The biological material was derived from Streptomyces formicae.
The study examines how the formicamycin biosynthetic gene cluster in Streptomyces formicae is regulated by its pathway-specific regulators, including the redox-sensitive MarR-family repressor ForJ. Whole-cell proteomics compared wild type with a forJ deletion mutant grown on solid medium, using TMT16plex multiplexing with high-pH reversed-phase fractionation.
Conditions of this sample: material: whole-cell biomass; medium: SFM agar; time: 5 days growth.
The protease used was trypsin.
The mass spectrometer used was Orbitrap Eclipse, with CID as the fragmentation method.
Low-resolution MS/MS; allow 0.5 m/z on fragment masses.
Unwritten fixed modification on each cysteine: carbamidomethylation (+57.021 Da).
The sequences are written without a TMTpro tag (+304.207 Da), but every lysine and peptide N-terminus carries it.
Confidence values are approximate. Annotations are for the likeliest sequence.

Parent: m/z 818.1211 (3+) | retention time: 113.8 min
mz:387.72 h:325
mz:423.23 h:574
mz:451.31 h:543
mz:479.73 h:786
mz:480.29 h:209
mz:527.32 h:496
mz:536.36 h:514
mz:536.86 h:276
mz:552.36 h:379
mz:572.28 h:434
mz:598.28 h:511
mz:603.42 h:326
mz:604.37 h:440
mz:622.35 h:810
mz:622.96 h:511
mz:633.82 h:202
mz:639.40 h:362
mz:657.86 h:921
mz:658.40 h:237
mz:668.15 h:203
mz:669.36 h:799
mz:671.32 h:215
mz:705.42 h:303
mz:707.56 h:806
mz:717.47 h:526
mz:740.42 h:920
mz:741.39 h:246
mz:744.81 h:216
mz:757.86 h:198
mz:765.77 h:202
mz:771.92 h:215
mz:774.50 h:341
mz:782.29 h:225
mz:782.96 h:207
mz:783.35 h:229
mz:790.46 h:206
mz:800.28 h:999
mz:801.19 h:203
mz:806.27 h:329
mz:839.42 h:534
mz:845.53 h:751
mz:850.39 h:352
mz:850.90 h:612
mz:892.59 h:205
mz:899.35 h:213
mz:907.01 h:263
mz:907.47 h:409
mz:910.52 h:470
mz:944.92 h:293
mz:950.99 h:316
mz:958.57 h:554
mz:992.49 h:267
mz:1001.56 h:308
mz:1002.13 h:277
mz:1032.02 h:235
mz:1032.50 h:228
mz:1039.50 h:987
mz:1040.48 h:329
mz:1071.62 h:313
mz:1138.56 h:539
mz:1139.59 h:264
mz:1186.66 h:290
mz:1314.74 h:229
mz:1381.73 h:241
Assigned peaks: 527.32 (y5), 598.28 (y6), 669.36 (y7), 740.42 (y8), 839.42 (y9), 910.52 (y10), 1039.50 (y11), 1138.56 (y12), 633.82 (y14²⁺), 1381.73 (y15), 604.37 (b3), 717.47 (b4), 774.50 (b5), 845.53 (b6), 958.57 (b7), 1071.62 (b8), 1186.66 (b9), 1314.74 (b11), 657.86 (b11²⁺), 707.56 (b12²⁺), 771.92 (b13²⁺), 892.59 (b16²⁺), 1032.02 (b19²⁺), 423.23 (y14³⁺ or b6²⁺), 741.39 (y8 isotope), 1040.48 (y11 isotope)
Putative peptide: DALIGALIDGAVEAVAAAHASGR, 99%
PTMs: only the fixed ones | Theoretical neutral mass: 2451.3406 Da | Mass error: +0.3 ppm | Intensity explained: 49% | Backbone bonds with an ion: 16 of 22 | Taxon: Streptomyces formicae